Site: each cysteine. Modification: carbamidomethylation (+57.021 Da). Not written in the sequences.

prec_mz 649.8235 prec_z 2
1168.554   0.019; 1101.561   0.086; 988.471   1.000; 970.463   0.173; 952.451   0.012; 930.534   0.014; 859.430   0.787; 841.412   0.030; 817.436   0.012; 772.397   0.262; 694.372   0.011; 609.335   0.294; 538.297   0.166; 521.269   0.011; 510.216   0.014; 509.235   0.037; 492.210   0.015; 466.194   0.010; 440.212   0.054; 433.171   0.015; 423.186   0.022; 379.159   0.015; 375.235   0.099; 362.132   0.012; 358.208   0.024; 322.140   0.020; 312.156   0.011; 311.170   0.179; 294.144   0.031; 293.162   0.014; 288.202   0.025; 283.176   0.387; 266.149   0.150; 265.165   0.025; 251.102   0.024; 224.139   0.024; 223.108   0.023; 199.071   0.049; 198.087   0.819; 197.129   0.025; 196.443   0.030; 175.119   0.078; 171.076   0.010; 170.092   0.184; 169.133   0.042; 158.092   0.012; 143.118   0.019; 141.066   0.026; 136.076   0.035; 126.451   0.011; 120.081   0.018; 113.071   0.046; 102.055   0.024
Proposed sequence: [Delta:H(2)C(2)]-NGLESYAYSLR (medium)
Observed mass: 1297.632 Da
Interpreted peaks:
y8 988.471
b2 198.087
y7 859.430
a3 283.176
y5 609.335
y6 772.397
a2 170.092
b3 311.170
y8-H2O 970.463
y4 538.297
y3 375.235
y9 1101.561
y1 175.119
b4 440.212
a1 113.071
b5-H2O 509.235
imm. Y 136.076
b3-NH3 294.144
y7-H2O 841.412
b1 141.066
y2 288.202
y3-NH3 358.208
imm. E 102.055
internal-SY 251.102
internal-SY-CO 223.108
b4-NH3 423.186
internal-SYA 322.140
b5-NH3 510.216
b3-H2O 293.162
y1-NH3 158.092
y4-NH3 521.269

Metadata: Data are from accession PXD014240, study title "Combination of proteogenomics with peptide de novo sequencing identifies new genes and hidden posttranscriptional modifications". Sample species: Sordaria macrospora. Sample details: strain: R19027 (wild type); genotype: wild type; genome: PRJNA391581; material: mycelium; time: 7 days; medium: BMM liquid medium; method: trypsin digestion, pH 8. For digestion, trypsin was used.